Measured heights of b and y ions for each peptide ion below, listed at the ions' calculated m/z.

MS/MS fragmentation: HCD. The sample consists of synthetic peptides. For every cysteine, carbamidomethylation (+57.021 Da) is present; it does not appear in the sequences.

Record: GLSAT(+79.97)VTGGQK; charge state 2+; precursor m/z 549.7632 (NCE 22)
peak_mz 147.113, h 100, ion y1+
peak_mz 171.113, h 400, ion b2+
peak_mz 258.145, h 190, ion b3+
peak_mz 275.171, h 20, ion y2+
peak_mz 329.182, h 80, ion b4+
peak_mz 332.193, h 30, ion y3+
peak_mz 389.214, h 170, ion y4+
peak_mz 421.194, h 20, ion y8++
peak_mz 464.710, h 999, ion y9++
peak_mz 490.262, h 759, ion y5+
peak_mz 521.252, h 80, ion y10++
peak_mz 589.330, h 210, ion y6+
peak_mz 609.264, h 20, ion b6+
peak_mz 710.312, h 30, ion b7+
peak_mz 770.344, h 230, ion y7+
peak_mz 841.382, h 220, ion y8+
peak_mz 928.414, h 599, ion y9+
peak_mz 952.414, h 40, ion b10+

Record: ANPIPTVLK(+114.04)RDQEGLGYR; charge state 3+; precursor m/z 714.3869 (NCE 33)
peak_mz 175.119, h 20, ion y1+
peak_mz 186.087, h 110, ion b2+
peak_mz 283.140, h 90, ion b3+
peak_mz 396.224, h 10, ion b4+
peak_mz 565.309, h 40, ion y5+
peak_mz 668.342, h 20, ion y10++
peak_mz 694.352, h 20, ion y6+
peak_mz 724.884, h 30, ion y11++
peak_mz 774.418, h 30, ion y12++
peak_mz 822.410, h 40, ion y7+
peak_mz 824.942, h 50, ion y13++
peak_mz 873.468, h 999, ion y14++
peak_mz 873.979, h 709, ion b15++
peak_mz 930.010, h 40, ion y15++
peak_mz 937.437, h 10, ion y8+
peak_mz 978.537, h 220, ion y16++

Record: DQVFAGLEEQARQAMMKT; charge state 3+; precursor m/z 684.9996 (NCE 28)
peak_mz 120.066, h 70, ion y1+
peak_mz 244.093, h 789, ion b2+
peak_mz 248.160, h 40, ion y2+
peak_mz 343.161, h 260, ion b3+
peak_mz 379.201, h 30, ion y3+
peak_mz 490.230, h 40, ion b4+
peak_mz 510.241, h 20, ion y4+
peak_mz 561.267, h 20, ion b5+
peak_mz 597.292, h 20, ion y10++
peak_mz 661.813, h 40, ion y11++
peak_mz 718.355, h 40, ion y12++
peak_mz 746.866, h 450, ion y13++
peak_mz 782.385, h 430, ion y14++
peak_mz 855.919, h 999, ion y15++
peak_mz 865.438, h 20, ion y7+
peak_mz 905.453, h 609, ion y16++
peak_mz 1064.534, h 20, ion y9+

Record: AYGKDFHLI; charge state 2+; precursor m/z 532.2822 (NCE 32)
peak_mz 132.102, h 90, ion y1+
peak_mz 235.108, h 370, ion b2+
peak_mz 245.186, h 370, ion y2+
peak_mz 292.129, h 60, ion b3+
peak_mz 382.245, h 250, ion y3+
peak_mz 386.721, h 70, ion y6++
peak_mz 410.193, h 929, ion b7++
peak_mz 415.232, h 310, ion y7++
peak_mz 420.224, h 40, ion b4+
peak_mz 466.735, h 210, ion b8++
peak_mz 496.764, h 450, ion y8++
peak_mz 529.313, h 180, ion y4+
peak_mz 535.251, h 170, ion b5+
peak_mz 644.340, h 250, ion y5+
peak_mz 682.320, h 160, ion b6+
peak_mz 772.435, h 120, ion y6+
peak_mz 819.378, h 849, ion b7+
peak_mz 829.457, h 999, ion y7+
peak_mz 932.462, h 40, ion b8+
peak_mz 992.520, h 90, ion y8+

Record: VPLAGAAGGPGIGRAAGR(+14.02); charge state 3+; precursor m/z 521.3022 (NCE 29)
peak_mz 197.128, h 120, ion b2+
peak_mz 310.213, h 50, ion b3+
peak_mz 381.250, h 50, ion b4+
peak_mz 434.759, h 10, ion y9++
peak_mz 463.270, h 20, ion y10++
peak_mz 491.781, h 180, ion y11++
peak_mz 509.308, h 10, ion b6+
peak_mz 527.299, h 240, ion y12++
peak_mz 562.818, h 120, ion y13++
peak_mz 580.345, h 10, ion b7+
peak_mz 591.329, h 709, ion y14++
peak_mz 626.847, h 999, ion y15++
peak_mz 683.389, h 549, ion y16++
peak_mz 731.916, h 130, ion y17++

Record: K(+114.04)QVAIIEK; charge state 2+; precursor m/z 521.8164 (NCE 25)
peak_mz 147.113, h 759, ion y1+
peak_mz 276.155, h 380, ion y2+
peak_mz 371.204, h 330, ion b2+
peak_mz 389.239, h 490, ion y3+
peak_mz 470.272, h 340, ion b3+
peak_mz 502.324, h 90, ion y4+
peak_mz 541.309, h 150, ion b4+
peak_mz 573.361, h 460, ion y5+
peak_mz 654.393, h 450, ion b5+
peak_mz 672.429, h 999, ion y6+
peak_mz 767.477, h 370, ion b6+
peak_mz 800.488, h 170, ion y7+
peak_mz 896.520, h 310, ion b7+

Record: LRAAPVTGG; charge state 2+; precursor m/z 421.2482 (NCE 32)
peak_mz 133.061, h 769, ion y2+
peak_mz 206.637, h 40, ion b4++
peak_mz 234.108, h 380, ion y3+
peak_mz 255.163, h 420, ion b5++
peak_mz 270.192, h 70, ion b2+
peak_mz 341.230, h 80, ion b3+
peak_mz 355.221, h 40, ion b7++
peak_mz 412.267, h 749, ion b4+
peak_mz 430.230, h 20, ion y5+
peak_mz 509.319, h 120, ion b5+
peak_mz 608.388, h 999, ion b6+
peak_mz 709.436, h 270, ion b7+

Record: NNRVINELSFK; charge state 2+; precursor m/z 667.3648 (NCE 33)
peak_mz 147.113, h 909, ion y1+
peak_mz 294.181, h 949, ion y2+
peak_mz 381.213, h 719, ion y3+
peak_mz 385.194, h 130, ion b3+
peak_mz 420.720, h 270, ion b7++
peak_mz 477.262, h 110, ion b8++
peak_mz 484.263, h 60, ion b4+
peak_mz 494.297, h 340, ion y4+
peak_mz 520.778, h 110, ion b9++
peak_mz 597.347, h 240, ion b5+
peak_mz 610.343, h 110, ion y10++
peak_mz 623.340, h 150, ion y5+
peak_mz 711.390, h 270, ion b6+
peak_mz 737.383, h 180, ion y6+
peak_mz 840.432, h 999, ion b7+
peak_mz 850.467, h 160, ion y7+
peak_mz 949.535, h 120, ion y8+
peak_mz 953.516, h 629, ion b8+
peak_mz 1040.548, h 959, ion b9+
peak_mz 1187.617, h 460, ion b10+

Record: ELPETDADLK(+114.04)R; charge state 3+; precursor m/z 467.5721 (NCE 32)
peak_mz 175.119, h 460, ion y1+
peak_mz 243.134, h 170, ion b2+
peak_mz 265.674, h 50, ion y3++
peak_mz 358.706, h 30, ion y5++
peak_mz 417.257, h 340, ion y2+
peak_mz 530.341, h 490, ion y3+
peak_mz 579.791, h 509, ion y9++
peak_mz 645.368, h 390, ion y4+
peak_mz 716.405, h 440, ion y5+
peak_mz 831.432, h 360, ion y6+
peak_mz 932.480, h 999, ion y7+
peak_mz 1061.522, h 430, ion y8+

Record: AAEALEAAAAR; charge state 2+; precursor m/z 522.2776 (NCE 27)
peak_mz 143.081, h 390, ion b2+
peak_mz 175.119, h 40, ion y1+
peak_mz 246.156, h 60, ion y2+
peak_mz 272.124, h 380, ion b3+
peak_mz 317.193, h 140, ion y3+
peak_mz 343.161, h 340, ion b4+
peak_mz 351.201, h 50, ion y7++
peak_mz 388.230, h 280, ion y4+
peak_mz 451.241, h 40, ion y9++
peak_mz 456.245, h 130, ion b5+
peak_mz 459.267, h 539, ion y5+
peak_mz 486.759, h 20, ion y10++
peak_mz 585.288, h 60, ion b6+
peak_mz 588.310, h 999, ion y6+
peak_mz 656.325, h 40, ion b7+
peak_mz 701.394, h 679, ion y7+
peak_mz 727.362, h 20, ion b8+
peak_mz 772.431, h 539, ion y8+
peak_mz 798.399, h 10, ion b9+
peak_mz 901.474, h 230, ion y9+
peak_mz 972.511, h 10, ion y10+

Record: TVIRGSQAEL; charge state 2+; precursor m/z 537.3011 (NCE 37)
peak_mz 132.102, h 629, ion y1+
peak_mz 201.123, h 529, ion b2+
peak_mz 261.145, h 40, ion y2+
peak_mz 371.714, h 30, ion b7++
peak_mz 407.233, h 40, ion b8++
peak_mz 470.309, h 120, ion b4+
peak_mz 527.330, h 30, ion b5+
peak_mz 614.362, h 230, ion b6+
peak_mz 742.421, h 999, ion b7+
peak_mz 760.395, h 140, ion y7+
peak_mz 813.458, h 919, ion b8+
peak_mz 873.479, h 440, ion y8+
peak_mz 942.500, h 569, ion b9+

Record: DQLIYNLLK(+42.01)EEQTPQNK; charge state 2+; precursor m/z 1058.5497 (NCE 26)
peak_mz 147.113, h 10, ion y1+
peak_mz 244.093, h 430, ion b2+
peak_mz 261.156, h 100, ion y2+
peak_mz 357.177, h 799, ion b3+
peak_mz 389.214, h 20, ion y3+
peak_mz 470.261, h 330, ion b4+
peak_mz 486.267, h 999, ion y4+
peak_mz 587.315, h 260, ion y5+
peak_mz 633.324, h 80, ion b5+
peak_mz 715.373, h 110, ion y6+
peak_mz 747.367, h 80, ion b6+
peak_mz 823.923, h 30, ion y13++
peak_mz 844.416, h 230, ion y7+
peak_mz 860.451, h 260, ion b7+
peak_mz 880.465, h 10, ion y14++
peak_mz 973.458, h 380, ion y8+
peak_mz 1143.564, h 529, ion y9+
peak_mz 1256.648, h 420, ion y10+
peak_mz 1272.683, h 60, ion b10+
peak_mz 1369.732, h 150, ion y11+
peak_mz 1401.726, h 40, ion b11+
peak_mz 1483.775, h 280, ion y12+
peak_mz 1529.785, h 10, ion b12+
peak_mz 1630.832, h 90, ion b13+
peak_mz 1646.838, h 380, ion y13+
peak_mz 1759.922, h 50, ion y14+

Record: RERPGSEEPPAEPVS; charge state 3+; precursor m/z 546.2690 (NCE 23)
peak_mz 302.171, h 130, ion y3+
peak_mz 471.225, h 10, ion b8++
peak_mz 519.752, h 10, ion b9++
peak_mz 603.797, h 90, ion b11++
peak_mz 668.318, h 999, ion b12++
peak_mz 766.379, h 40, ion b14++

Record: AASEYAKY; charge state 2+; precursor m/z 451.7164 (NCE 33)
peak_mz 143.081, h 959, ion b2+
peak_mz 182.081, h 579, ion y1+
peak_mz 230.114, h 80, ion b3+
peak_mz 310.176, h 999, ion y2+
peak_mz 381.213, h 519, ion y3+
peak_mz 522.219, h 60, ion b5+
peak_mz 544.277, h 659, ion y4+
peak_mz 673.319, h 180, ion y5+
peak_mz 760.351, h 629, ion y6+
peak_mz 831.388, h 200, ion y7+